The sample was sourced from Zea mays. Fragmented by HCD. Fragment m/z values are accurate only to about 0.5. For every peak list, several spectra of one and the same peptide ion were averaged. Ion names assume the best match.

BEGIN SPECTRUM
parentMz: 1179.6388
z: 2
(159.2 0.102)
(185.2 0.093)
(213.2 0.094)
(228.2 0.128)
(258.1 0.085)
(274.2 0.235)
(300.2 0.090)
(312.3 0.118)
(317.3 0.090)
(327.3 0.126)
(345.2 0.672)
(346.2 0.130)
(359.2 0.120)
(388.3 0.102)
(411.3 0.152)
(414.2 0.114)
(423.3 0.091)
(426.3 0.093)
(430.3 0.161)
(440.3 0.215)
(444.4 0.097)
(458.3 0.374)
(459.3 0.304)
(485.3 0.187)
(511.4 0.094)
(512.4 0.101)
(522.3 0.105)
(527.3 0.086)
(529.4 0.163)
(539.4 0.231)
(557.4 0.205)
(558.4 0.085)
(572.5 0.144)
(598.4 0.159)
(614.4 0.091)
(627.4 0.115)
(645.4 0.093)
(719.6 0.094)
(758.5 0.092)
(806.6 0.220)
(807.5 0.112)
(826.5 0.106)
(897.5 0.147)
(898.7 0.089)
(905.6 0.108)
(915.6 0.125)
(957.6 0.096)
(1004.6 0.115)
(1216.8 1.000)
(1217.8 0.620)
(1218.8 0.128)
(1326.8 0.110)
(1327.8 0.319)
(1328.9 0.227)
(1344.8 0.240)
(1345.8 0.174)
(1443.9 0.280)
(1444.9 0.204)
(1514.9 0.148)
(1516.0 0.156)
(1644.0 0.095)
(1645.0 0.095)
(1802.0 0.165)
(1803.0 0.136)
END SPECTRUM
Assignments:
mz,ion
388.3,y4
572.5,y6 +IA
719.6,y7 +F
806.6,y8 +S
905.6,y9 +V
1004.6,y10 +V
1216.8,y12 +PD
1344.8,y13 +Q
1443.9,y14 +V
1514.9,y15 +A
1644.0,y16 +E
1802.0,y18 +SA
274.2,b2 +SW
345.2,b3 +A
458.3,b4 +L
557.4,b5 +V
915.6,b9
300.2,y3-NH3
1326.8,y13-H2O
1327.8,y13-NH3
327.3,b3-H2O
440.3,b4-H2O
539.4,b5-H2O
627.4,b6-NH3
826.5,b8-H2O
897.5,b9-H2O
430.3,a4
529.4,a5
317.3,y3 or a3
159.2,Imm-W
558.4,b5 M+1
807.5,y8 M+1
898.7,b9-H2O M+1
1217.8,y12 M+1
1328.9,y13-NH3 M+1
1345.8,y13 M+1
1444.9,y14 M+1
1516.0,y15 M+1
1645.0,y16 M+1
1803.0,y18 M+1
Likeliest peptide: SWALVSAEAVQPDVVSFIAAGLK
Probability correct: 99%
Lower-ranked matches: nothing close
Modified residues: none
Elemental formula: C109H172N26O32
Theoretical neutral mass: 2357.2631 Da
Explained intensity: 74%
Stretches of unproven order: S1-W2, S6-A7, P12-D13, I18-A19, A20-K23